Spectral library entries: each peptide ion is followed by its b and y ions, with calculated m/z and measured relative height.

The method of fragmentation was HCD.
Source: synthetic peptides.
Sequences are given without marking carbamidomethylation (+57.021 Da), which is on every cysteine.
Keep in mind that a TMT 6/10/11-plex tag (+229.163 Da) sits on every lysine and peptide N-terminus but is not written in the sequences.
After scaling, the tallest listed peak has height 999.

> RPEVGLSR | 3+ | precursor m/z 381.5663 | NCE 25
175.119/340[y1] 188.121/10[y3++] 193.639/220[b1++]
216.632/20[y4++] 242.166/20[b2++] 262.151/130[y2]
266.166/40[y5++] 306.687/370[b3++] 356.221/150[b4++]
375.235/140[y3] 379.214/120[y7++] 384.732/110[b5++]
386.271/60[b1] 432.257/999[y4] 441.274/370[b6++]
484.790/579[b7++] 531.325/390[y5] 660.367/50[y6]
757.420/190[y7] 768.457/20[b5]

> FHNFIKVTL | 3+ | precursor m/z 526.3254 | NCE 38
132.102/20[y1] 233.150/70[y2] 257.652/240[b2++]
314.674/999[b3++] 377.239/180[b1] 388.208/310[b4++]
444.750/20[b5++] 514.298/360[b2] 623.379/60[b6++]
628.340/120[b3] 689.476/160[y4] 775.409/40[b4]
802.560/50[y5]

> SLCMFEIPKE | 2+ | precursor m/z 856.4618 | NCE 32
317.202/180[b1] 430.286/160[b2] 505.318/30[y2]
590.317/170[b3] 602.371/999[y3] 715.455/170[y4]
721.357/140[b4] 782.935/190[b9++] 844.498/80[y5]
868.426/100[b5] 991.566/80[y6] 997.468/390[b6]
1110.552/310[b7] 1122.607/50[y7] 1282.637/50[y8]
1395.721/30[y9]

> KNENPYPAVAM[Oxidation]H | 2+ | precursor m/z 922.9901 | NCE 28
156.077/390[y1] 303.112/290[y2] 374.149/410[y3]
473.218/90[y4] 587.428/50[b1] 602.840/260[b6++]
641.308/589[y6] 686.885/200[b8++] 701.471/40[b2]
736.419/500[b9++] 771.938/749[b10++] 830.514/130[b3]
845.455/999[b11++] 901.424/160[y8] 944.557/370[b4]
1015.467/50[y9] 1041.609/40[b5] 1204.673/609[b6]
1372.763/100[b8] 1471.831/200[b9] 1542.868/120[b10]
1689.903/60[b11]

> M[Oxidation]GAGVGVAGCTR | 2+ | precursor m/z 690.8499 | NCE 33
175.119/999[y1] 377.206/629[b1] 434.227/150[b2]
493.219/260[y4] 505.264/320[b3] 564.256/340[y5]
661.354/440[b5] 663.324/170[y6] 718.376/250[b6]
720.346/689[y7] 817.444/360[b7] 819.414/120[y8]
876.436/549[y9] 888.481/390[b8] 945.503/120[b9]
947.473/240[y10] 1004.494/949[y11] 1105.533/110[b10]
1206.581/110[b11]

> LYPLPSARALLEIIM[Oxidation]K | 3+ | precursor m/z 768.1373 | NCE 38
343.254/999[b1] 376.276/400[y1] 506.318/839[b2]
564.342/170[b8++] 599.861/30[b9++] 603.370/70[b3]
656.403/50[b10++] 666.418/20[y9++] 712.945/80[b11++]
716.454/470[b4] 777.466/360[b12++] 793.979/40[y12++]
834.008/190[b13++] 878.522/60[y5] 890.550/120[b14++]
899.047/150[y14++] 900.539/60[b6] 971.576/60[b7]
980.579/90[y15++] 991.606/30[y6] 1424.883/20[b11]
1553.925/40[b12] 1667.009/30[b13] 1780.093/30[b14]
1927.129/60[b15]

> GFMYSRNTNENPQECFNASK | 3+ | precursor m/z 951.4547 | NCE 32
287.192/186[b1] 376.276/604[y1] 434.260/209[b2]
463.308/453[y2] 486.252/163[b6++] 534.345/523[y3]
565.301/209[b3] 648.388/523[y4] 655.324/569[y9++]
715.340/755[b10++] 728.364/163[b4] 772.362/999[b11++]
795.456/395[y5] 820.888/186[b12++] 884.917/418[b13++]
949.439/639[b14++] 955.487/662[y6] 1019.484/163[y15++]
1029.454/395[b15++] 1084.529/349[y7] 1085.540/174[b7]
1195.528/209[b18++] 1309.641/337[y9] 1423.684/186[y10]

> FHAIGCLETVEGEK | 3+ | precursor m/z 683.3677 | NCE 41
257.652/599[b2++] 293.171/619[b3++] 349.713/240[b4++]
376.276/529[y1] 377.239/300[b1] 378.224/430[b5++]
458.239/519[b6++] 505.318/150[y2] 514.298/829[b2]
514.781/70[b7++] 562.340/759[y3] 579.302/80[b8++]
585.335/999[b3] 691.382/579[y4] 698.419/300[b4]
755.440/280[b5] 790.451/160[y5] 891.498/120[y6]
915.471/120[b6] 1020.541/40[y7] 1028.555/30[b7]
1157.598/20[b8]

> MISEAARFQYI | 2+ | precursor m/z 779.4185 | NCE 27
295.165/260[y2] 361.211/979[b1] 474.295/609[b2]
494.776/470[b7++] 561.327/140[b3] 568.310/150[b8++]
570.292/60[y4] 632.339/719[b9++] 690.369/549[b4]
713.871/999[b10++] 761.406/300[b5] 797.430/120[y6]
832.444/250[b6] 868.468/500[y7] 997.510/110[y8]
1084.542/440[y9] 1197.626/420[y10]

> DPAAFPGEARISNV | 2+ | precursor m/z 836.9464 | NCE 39
232.129/20[y2] 319.161/10[y3] 345.197/999[b1]
442.250/70[b2] 513.287/170[b3] 584.324/250[b4]
588.346/20[y5] 621.327/20[b10++] 659.383/110[y6]
731.393/150[b5] 845.448/10[y8] 885.467/10[b7]
942.500/80[y9] 1014.509/20[b8] 1089.569/20[y10]
1160.606/20[y11] 1231.643/20[y12] 1328.696/180[y13]

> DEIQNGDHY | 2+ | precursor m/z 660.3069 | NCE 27
182.081/40[y1] 319.140/310[y2] 345.197/50[b1]
434.167/40[y3] 474.240/90[b2] 491.188/40[y4]
569.770/859[b8++] 587.324/180[b3] 605.231/60[y5]
715.382/180[b4] 829.425/120[b5] 886.447/110[b6]
975.417/50[y8] 1001.474/999[b7]

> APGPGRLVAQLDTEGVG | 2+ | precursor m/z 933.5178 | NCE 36
175.108/50[y2] 232.129/20[y3] 301.207/949[b1]
398.260/40[b2] 455.282/70[b3] 489.308/70[b8++]
524.827/50[b9++] 588.856/190[b10++] 609.356/20[b5]
645.398/100[b11++] 702.912/999[b12++] 753.435/180[b13++]
765.457/30[b6] 783.418/30[y16++] 817.957/380[b14++]
846.468/649[b15++] 896.002/110[b16++] 977.609/30[b8]
1048.646/50[b9] 1176.705/60[b10] 1289.789/30[b11]
1404.816/90[b12] 1411.754/30[y14] 1468.775/30[y15]
1505.864/20[b13] 1565.828/270[y16] 1691.928/20[b15]

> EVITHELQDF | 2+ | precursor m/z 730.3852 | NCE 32
166.086/100[y1] 359.213/50[b1] 405.240/330[b5++]
409.172/40[y3] 458.281/90[b2] 469.761/999[b6++]
522.256/10[y4] 526.303/300[b7++] 571.365/180[b3]
590.332/220[b8++] 647.846/350[b9++] 672.413/470[b4]
809.472/160[b5] 938.514/240[b6] 1051.599/100[b7]

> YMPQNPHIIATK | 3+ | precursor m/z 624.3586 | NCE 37
376.276/260[y1] 393.234/190[b1] 456.297/40[y6++]
477.323/420[y2] 504.824/50[y7++] 524.274/679[b2]
548.361/609[y3] 549.274/380[b7++] 561.845/10[y8++]
605.816/90[b8++] 621.327/30[b3] 661.445/979[y4]
674.401/50[y10++] 697.876/20[b10++] 739.921/10[y11++]
748.400/30[b11++] 749.385/420[b4] 774.529/500[y5]
863.428/999[b5] 911.588/90[y6] 960.481/20[b6]
1008.640/70[y7] 1097.540/30[b7]